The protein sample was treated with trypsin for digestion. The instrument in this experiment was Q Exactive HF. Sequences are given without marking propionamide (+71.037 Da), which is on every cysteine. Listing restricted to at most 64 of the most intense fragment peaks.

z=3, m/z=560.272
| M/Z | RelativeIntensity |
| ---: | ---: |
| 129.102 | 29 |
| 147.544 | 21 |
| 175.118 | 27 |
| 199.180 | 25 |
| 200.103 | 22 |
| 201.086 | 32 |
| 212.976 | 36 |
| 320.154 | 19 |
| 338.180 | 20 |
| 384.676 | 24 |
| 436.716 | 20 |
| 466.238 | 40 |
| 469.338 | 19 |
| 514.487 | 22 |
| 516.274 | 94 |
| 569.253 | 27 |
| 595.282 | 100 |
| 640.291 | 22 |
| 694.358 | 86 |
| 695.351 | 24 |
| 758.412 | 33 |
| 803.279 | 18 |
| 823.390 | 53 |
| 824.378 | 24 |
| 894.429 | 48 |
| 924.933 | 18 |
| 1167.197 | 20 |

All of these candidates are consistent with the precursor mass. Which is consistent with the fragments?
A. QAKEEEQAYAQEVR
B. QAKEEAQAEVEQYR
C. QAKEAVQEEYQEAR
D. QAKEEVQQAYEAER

Pick B, QAKEEAQAEVEQYR. The b and y ions that match come to 2 for A, 7 for B, 2 for C and 2 for D.

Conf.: 99%
What each peak is: {"y1": 175.12, "y2": 338.18, "y3": 466.24, "y4": 595.28, "y6": 823.39, "y7": 894.43, "b2": 200.10, "b5-NH3": 569.25, "b6-NH3": 640.29, "b6-H2O++": 320.15, "b7-NH3++": 384.68, "EA internal": 201.09}